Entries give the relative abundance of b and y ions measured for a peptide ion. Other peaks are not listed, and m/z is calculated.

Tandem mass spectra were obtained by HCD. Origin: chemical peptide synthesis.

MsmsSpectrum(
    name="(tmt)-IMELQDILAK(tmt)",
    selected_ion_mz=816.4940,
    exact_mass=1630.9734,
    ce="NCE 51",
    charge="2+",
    peaks={343.25: (1.00, "b1"), 376.28: (0.32, "y1"), 447.31: (0.27, "y2"), 474.29: (0.63, "b2"), 560.40: (0.11, "y3"), 603.34: (0.79, "b3"), 673.48: (0.06, "y4"), 716.42: (0.15, "b4"), 788.51: (0.02, "y5"), 844.48: (0.07, "b5"), 959.51: (0.34, "b6")}
)

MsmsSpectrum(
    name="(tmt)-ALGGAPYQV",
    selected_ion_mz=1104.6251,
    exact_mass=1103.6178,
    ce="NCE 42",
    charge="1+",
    peaks={118.09: (0.02, "y1"), 246.14: (0.04, "y2"), 301.21: (1.00, "b1"), 409.21: (0.01, "y3"), 414.29: (0.36, "b2"), 471.31: (0.60, "b3"), 506.26: (0.02, "y4"), 528.33: (1.00, "b4"), 599.37: (0.28, "b5"), 696.42: (0.01, "b6"), 859.49: (0.01, "b7")}
)

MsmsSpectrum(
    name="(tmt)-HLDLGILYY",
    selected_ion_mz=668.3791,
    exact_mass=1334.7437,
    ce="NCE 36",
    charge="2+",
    peaks={182.08: (0.05, "y1"), 345.14: (0.14, "y2"), 354.72: (0.05, "b4^2"), 367.23: (0.10, "b1"), 383.23: (0.53, "b5^2"), 439.77: (0.03, "b6^2"), 480.31: (0.07, "b2"), 595.34: (0.26, "b3"), 708.42: (0.11, "b4"), 765.45: (1.00, "b5"), 878.53: (0.49, "b6"), 991.61: (0.14, "b7")}
)

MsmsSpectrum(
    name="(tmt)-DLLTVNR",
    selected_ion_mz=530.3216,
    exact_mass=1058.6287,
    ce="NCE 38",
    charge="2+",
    peaks={175.12: (1.00, "y1"), 289.16: (0.11, "y2"), 345.20: (0.72, "b1"), 388.23: (0.08, "y3"), 458.28: (0.52, "b2"), 489.28: (0.20, "y4"), 571.37: (0.63, "b3"), 602.36: (0.19, "y5"), 672.41: (0.78, "b4"), 715.45: (0.61, "y6"), 771.48: (0.20, "b5"), 885.52: (0.16, "b6")}
)

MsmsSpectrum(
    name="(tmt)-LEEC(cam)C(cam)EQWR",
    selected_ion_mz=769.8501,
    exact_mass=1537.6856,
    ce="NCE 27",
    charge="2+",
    peaks={175.12: (0.76, "y1"), 343.25: (0.55, "b1"), 361.20: (0.13, "y2"), 472.30: (0.64, "b2"), 489.26: (0.60, "y3"), 601.34: (0.51, "b3"), 618.30: (0.12, "y4"), 778.33: (0.13, "y5"), 921.40: (0.31, "b5"), 938.36: (0.51, "y6"), 1050.44: (0.78, "b6"), 1067.40: (0.66, "y7"), 1178.50: (1.00, "b7"), 1196.45: (0.90, "y8"), 1364.58: (0.40, "b8")}
)

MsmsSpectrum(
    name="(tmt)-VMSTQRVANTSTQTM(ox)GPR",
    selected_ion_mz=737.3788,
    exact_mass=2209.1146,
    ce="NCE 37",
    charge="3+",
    peaks={175.12: (0.25, "y1"), 329.19: (0.50, "y3"), 329.24: (0.75, "b1"), 460.28: (0.50, "b2"), 466.76: (1.00, "b6^2"), 547.31: (0.25, "b3"), 648.36: (0.50, "b4"), 702.88: (0.50, "b11^2"), 753.40: (0.50, "b12^2"), 776.42: (0.50, "b5"), 817.43: (0.75, "b13^2"), 867.95: (0.50, "b14^2"), 941.47: (0.25, "b15^2")}
)

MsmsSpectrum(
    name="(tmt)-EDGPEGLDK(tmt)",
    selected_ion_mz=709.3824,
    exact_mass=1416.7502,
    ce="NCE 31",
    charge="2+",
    peaks={359.21: (0.24, "b1"), 376.28: (0.76, "y1"), 474.24: (1.00, "b2"), 491.30: (0.12, "y2"), 531.26: (0.15, "b3"), 604.39: (0.04, "y3"), 628.31: (0.03, "b4"), 661.41: (0.28, "y4"), 757.36: (0.22, "b5"), 814.38: (0.06, "b6"), 887.50: (0.11, "y6"), 927.46: (0.07, "b7"), 944.53: (0.69, "y7"), 1042.49: (0.48, "b8"), 1059.55: (0.16, "y8")}
)

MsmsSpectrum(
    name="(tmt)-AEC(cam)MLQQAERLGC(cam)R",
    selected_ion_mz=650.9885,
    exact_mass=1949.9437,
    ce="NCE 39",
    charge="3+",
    peaks={175.12: (0.53, "y1"), 301.21: (0.21, "b1"), 331.18: (0.32, "y5^2"), 392.17: (0.26, "y3"), 430.25: (0.42, "b2"), 495.25: (0.05, "y8^2"), 505.26: (0.32, "y4"), 559.28: (0.05, "y9^2"), 590.28: (1.00, "b3"), 615.82: (0.05, "y10^2"), 681.34: (0.11, "y11^2"), 721.32: (0.95, "b4"), 723.86: (0.11, "b10^2"), 761.36: (0.26, "y12^2"), 780.40: (0.05, "b11^2"), 825.88: (0.16, "y13^2"), 834.41: (0.47, "b5"), 888.92: (0.21, "b13^2"), 962.46: (0.11, "b6")}
)

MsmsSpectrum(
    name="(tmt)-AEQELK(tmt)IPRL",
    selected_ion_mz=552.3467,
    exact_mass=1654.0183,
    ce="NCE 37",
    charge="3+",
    peaks={132.10: (0.02, "y1"), 288.20: (0.01, "y2"), 301.21: (0.12, "b1"), 385.26: (0.21, "y3"), 428.30: (0.14, "y5^2"), 430.25: (0.20, "b2"), 484.84: (0.31, "y6^2"), 498.34: (0.08, "y4"), 549.37: (0.04, "y7^2"), 558.31: (0.13, "b3"), 579.35: (1.00, "b6^2"), 613.40: (0.18, "y8^2"), 635.89: (0.49, "b7^2"), 677.92: (0.09, "y9^2"), 684.42: (0.05, "b8^2"), 687.35: (0.19, "b4"), 800.44: (0.03, "b5"), 855.60: (0.02, "y5"), 968.68: (0.01, "y6")}
)

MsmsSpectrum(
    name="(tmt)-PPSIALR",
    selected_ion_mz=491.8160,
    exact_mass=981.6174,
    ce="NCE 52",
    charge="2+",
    peaks={175.12: (1.00, "y1"), 288.20: (0.09, "y2"), 327.22: (0.08, "b1"), 359.24: (0.08, "y3"), 424.28: (0.02, "b2"), 472.32: (0.03, "y4"), 511.31: (0.60, "b3"), 559.36: (0.03, "y5"), 624.39: (0.19, "b4"), 656.41: (0.10, "y6"), 695.43: (0.04, "b5")}
)

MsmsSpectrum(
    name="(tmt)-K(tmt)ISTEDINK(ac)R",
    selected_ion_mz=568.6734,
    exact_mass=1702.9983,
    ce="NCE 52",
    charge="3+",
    peaks={175.12: (1.00, "y1"), 294.22: (0.36, "b1^2"), 345.22: (0.20, "y2"), 350.76: (0.16, "b2^2"), 394.28: (0.24, "b3^2"), 444.80: (0.14, "b4^2"), 459.27: (0.14, "y3"), 509.32: (0.22, "b5^2"), 566.83: (0.77, "b6^2"), 572.35: (0.78, "y4"), 587.43: (0.16, "b1"), 687.38: (0.14, "y5"), 700.51: (0.03, "b2"), 816.42: (0.05, "y6"), 917.47: (0.05, "y7"), 1004.50: (0.08, "y8"), 1117.58: (0.06, "y9"), 1132.66: (0.04, "b6")}
)

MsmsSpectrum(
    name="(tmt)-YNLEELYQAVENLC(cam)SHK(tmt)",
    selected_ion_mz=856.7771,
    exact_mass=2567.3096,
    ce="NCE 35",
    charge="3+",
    peaks={257.17: (0.10, "y2^2"), 300.69: (0.05, "y3^2"), 376.28: (0.56, "y1"), 380.70: (0.11, "y4^2"), 393.23: (0.06, "b1"), 437.24: (0.08, "y5^2"), 494.27: (0.09, "y6^2"), 507.28: (0.10, "b2"), 513.33: (0.33, "y2"), 558.79: (0.08, "y7^2"), 600.37: (0.36, "y3"), 608.32: (0.04, "y8^2"), 620.36: (0.20, "b3"), 643.84: (0.03, "y9^2"), 707.87: (0.01, "y10^2"), 749.40: (0.29, "b4"), 760.40: (0.50, "y4"), 789.40: (0.02, "y11^2"), 873.48: (0.18, "y5"), 878.45: (0.97, "b5"), 987.52: (0.26, "y6"), 991.53: (1.00, "b6"), 1116.57: (0.31, "y7"), 1154.59: (0.37, "b7"), 1215.64: (0.12, "y8"), 1282.65: (0.18, "b8"), 1286.67: (0.12, "y9"), 1353.69: (0.18, "b9"), 1414.73: (0.03, "y10"), 1452.76: (0.06, "b10"), 1581.80: (0.02, "b11"), 1695.84: (0.02, "b12")}
)

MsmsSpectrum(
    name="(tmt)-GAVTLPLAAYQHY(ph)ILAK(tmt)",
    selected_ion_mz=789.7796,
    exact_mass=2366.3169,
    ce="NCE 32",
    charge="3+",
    peaks={287.19: (0.04, "b1"), 358.23: (0.11, "b2"), 376.28: (0.46, "y1"), 447.31: (0.59, "y2"), 457.30: (0.16, "b3"), 527.29: (1.00, "y6^2"), 558.34: (0.23, "b4"), 560.40: (0.57, "y3"), 591.32: (0.07, "y7^2"), 671.43: (0.72, "b5"), 672.85: (0.33, "y8^2"), 673.48: (0.51, "y4"), 708.37: (0.23, "y9^2"), 726.41: (0.29, "b12^2"), 743.89: (0.15, "y10^2"), 768.48: (0.01, "b6"), 847.93: (0.46, "b13^2"), 848.95: (0.29, "y12^2"), 881.57: (0.12, "b7"), 904.47: (0.20, "b14^2"), 905.50: (0.07, "y13^2"), 916.51: (0.36, "y5"), 952.60: (0.15, "b8"), 956.02: (0.04, "y14^2"), 961.01: (0.15, "b15^2"), 996.53: (0.07, "b16^2"), 1005.55: (0.04, "y15^2"), 1023.64: (0.22, "b9"), 1053.57: (0.18, "y6"), 1186.70: (0.12, "b10"), 1314.76: (0.17, "b11"), 1344.69: (0.04, "y8"), 1415.73: (0.02, "y9"), 1696.90: (0.02, "y12")}
)